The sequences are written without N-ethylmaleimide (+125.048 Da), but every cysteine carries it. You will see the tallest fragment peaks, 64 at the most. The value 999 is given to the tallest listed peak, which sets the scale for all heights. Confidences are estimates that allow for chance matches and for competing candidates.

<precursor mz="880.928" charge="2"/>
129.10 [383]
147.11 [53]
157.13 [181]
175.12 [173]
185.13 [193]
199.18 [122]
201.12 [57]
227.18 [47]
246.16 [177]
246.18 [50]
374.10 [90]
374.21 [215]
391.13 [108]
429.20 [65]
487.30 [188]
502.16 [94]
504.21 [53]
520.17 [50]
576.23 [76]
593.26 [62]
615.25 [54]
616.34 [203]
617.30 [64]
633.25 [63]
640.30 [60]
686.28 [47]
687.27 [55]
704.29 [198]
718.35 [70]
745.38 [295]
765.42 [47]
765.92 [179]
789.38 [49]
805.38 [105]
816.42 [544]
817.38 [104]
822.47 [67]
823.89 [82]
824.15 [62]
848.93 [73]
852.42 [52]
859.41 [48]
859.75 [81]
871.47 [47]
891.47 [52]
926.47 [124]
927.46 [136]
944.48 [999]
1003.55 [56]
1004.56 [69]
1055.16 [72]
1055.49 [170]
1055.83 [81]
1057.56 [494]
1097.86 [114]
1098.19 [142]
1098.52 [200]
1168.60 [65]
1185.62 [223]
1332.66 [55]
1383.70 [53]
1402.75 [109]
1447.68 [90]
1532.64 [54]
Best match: ALEDM(ox)QIQAEELQAR
Match probability: 99%
Modifications: oxidation on M5
Elemental formula: C72H121N21O28S
Monoisotopic mass: 1759.8411 Da
Bonds covered: 13 of 14
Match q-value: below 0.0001
Source protein: Structural maintenance of chromosomes protein (glu, Q9U6I2)
Residues: 789-803
Matched peaks:
- 175.12: y1
- 246.16: y2
- 374.21: y3
- 487.30: y4
- 616.34: y5
- 745.38: y6
- 816.42: y7
- 944.48: y8
- 1057.56: y9
- 1185.62: y10
- 1332.66: y11
- 1447.68: y12
- 185.13: b2
- 429.20: b4
- 576.23: b5
- 704.29: b6
- 817.38: b7
- 926.47: y8-H2O
- 927.46: y8-NH3
- 1168.60: y10-NH3
- 640.30: b6-CH4SO
- 686.28: b6-H2O
- 687.27: b6-NH3
- 157.13: a2
- 789.38: a7
- 848.93: p-CH4SO++
- 391.13: internal DM(ox)Q
- 504.21: internal DM(ox)QI
- 520.17: internal EDM(ox)Q

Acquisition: The biological material was derived from Drosophila melanogaster. Sample conditions: strain: S2R+; material: cells; genotype: control knockdown (lacZ dsRNA). Digestion enzyme: trypsin. Instrument = Q Exactive Plus; fragmentation = HCD.